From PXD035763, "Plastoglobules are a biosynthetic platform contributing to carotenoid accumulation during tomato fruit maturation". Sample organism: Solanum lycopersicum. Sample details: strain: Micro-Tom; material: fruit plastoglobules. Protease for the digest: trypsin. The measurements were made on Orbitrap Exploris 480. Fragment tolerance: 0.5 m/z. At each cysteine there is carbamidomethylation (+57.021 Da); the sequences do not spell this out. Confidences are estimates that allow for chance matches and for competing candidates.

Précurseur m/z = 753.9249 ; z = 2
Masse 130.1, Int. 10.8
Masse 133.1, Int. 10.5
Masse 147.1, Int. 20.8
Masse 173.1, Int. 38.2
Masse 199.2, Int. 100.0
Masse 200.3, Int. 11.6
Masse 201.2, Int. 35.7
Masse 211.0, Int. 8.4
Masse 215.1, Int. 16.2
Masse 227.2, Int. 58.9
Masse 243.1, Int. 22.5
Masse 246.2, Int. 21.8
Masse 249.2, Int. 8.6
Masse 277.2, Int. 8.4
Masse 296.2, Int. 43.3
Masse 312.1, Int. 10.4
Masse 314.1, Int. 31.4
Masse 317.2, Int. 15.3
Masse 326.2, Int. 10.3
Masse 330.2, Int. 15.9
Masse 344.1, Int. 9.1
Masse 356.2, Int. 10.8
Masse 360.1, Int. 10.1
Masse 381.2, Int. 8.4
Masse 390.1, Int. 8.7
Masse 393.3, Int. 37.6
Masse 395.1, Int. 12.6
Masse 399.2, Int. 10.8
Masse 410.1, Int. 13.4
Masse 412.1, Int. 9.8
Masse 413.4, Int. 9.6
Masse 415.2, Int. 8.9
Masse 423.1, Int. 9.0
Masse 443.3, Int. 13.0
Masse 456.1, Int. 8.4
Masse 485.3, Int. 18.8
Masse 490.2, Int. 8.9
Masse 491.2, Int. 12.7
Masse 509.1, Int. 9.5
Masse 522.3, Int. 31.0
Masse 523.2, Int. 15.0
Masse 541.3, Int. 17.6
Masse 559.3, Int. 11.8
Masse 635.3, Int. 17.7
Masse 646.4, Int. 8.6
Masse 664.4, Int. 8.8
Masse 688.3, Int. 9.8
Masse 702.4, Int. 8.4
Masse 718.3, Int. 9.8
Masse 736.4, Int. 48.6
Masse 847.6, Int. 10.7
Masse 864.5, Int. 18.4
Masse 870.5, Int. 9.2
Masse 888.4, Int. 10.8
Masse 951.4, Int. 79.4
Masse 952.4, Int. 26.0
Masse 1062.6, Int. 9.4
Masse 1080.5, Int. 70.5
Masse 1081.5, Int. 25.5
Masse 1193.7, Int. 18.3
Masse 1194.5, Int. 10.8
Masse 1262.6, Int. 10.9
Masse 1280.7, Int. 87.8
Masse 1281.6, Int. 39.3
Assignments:
130.1	y1-NH3
147.1	y1
199.2	a2
227.2	b2
246.2	y2
296.2	b3-H2O
314.1	b3
393.3	y3
399.2	a4
522.3	y4
635.3	y5
736.4	y6
864.5	y7
951.4	y8
952.4	y8 13C
1062.6	y9-H2O
1080.5	y9
1081.5	y9 13C
1193.7	y10
1194.5	y10 13C
1280.7	y11
1281.6	y11 13C
Best candidate: LLSLESQTLEFVK
Probability: 0.99
PTMs: none; Calculated mass: 1505.8341 Da; Precursor error: +0.8 ppm; Matched intensity: 61%; Backbone bonds with an ion: 11 of 12; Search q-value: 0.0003; Observed mass: 1505.835 Da; Residues whose order the peaks leave open: none